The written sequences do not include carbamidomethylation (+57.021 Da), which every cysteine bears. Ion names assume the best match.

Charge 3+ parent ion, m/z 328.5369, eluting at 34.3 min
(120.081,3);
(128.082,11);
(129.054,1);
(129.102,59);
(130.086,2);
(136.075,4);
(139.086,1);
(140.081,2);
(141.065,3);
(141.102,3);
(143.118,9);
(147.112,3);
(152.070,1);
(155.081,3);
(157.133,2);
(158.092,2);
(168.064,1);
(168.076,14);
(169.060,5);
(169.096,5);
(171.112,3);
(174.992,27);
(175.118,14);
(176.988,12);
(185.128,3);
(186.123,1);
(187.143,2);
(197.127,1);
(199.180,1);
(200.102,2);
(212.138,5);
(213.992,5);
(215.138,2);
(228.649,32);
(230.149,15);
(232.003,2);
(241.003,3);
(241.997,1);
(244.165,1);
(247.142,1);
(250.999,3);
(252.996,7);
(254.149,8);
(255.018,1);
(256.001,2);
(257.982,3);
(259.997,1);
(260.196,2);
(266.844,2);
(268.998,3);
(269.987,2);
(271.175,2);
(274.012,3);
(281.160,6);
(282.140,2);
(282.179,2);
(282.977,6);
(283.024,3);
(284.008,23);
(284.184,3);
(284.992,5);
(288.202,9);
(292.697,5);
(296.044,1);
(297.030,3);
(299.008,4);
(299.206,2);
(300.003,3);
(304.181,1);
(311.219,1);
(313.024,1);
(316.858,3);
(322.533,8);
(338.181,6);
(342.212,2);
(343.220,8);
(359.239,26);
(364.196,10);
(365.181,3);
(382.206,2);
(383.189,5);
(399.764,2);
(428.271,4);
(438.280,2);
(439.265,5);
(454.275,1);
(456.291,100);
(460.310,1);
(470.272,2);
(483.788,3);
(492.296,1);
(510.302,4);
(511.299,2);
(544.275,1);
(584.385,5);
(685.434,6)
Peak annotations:
175.118  y1
288.202  y2
359.239  y3
456.291  y4
228.649  y4²⁺
584.385  y5
292.697  y5²⁺
685.434  y6
343.220  y6²⁺
399.764  y7²⁺
266.844  y7³⁺
428.271  y8²⁺
342.212  y3-NH3
438.280  y4-H2O
439.265  y4-NH3
284.184  y5-NH3²⁺
168.076  b2-H2O
169.060  b2-NH3
281.160  b3-H2O
282.140  b3-NH3
382.206  b4-H2O
383.189  b4-NH3
510.302  b5-H2O
304.181  b6-H2O²⁺
158.092  a2
271.175  a3
322.533  precursor-H2O³⁺
141.102  int. PA-CO
143.118  int. GI-CO
157.133  int. AI-CO
169.096  int. PA
171.112  int. GI
185.128  int. AI
187.143  int. IT-CO
197.127  int. IT-H2O
212.138  int. TK-H2O
215.138  int. IT
230.149  int. TK
282.179  int. PAI
Top hit: QGITKPAIR [near certain]
Modifications: none; Monoisotopic mass: 982.5924 Da; Precursor error: -3.5 ppm; Source protein: Histone H4 (H4C1, P62805); Taxon: Homo sapiens; Precursor neutral mass: 982.589 Da; Stretches of unproven order: none

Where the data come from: This sample is of Homo sapiens origin. Ion dissociation was performed by HCD.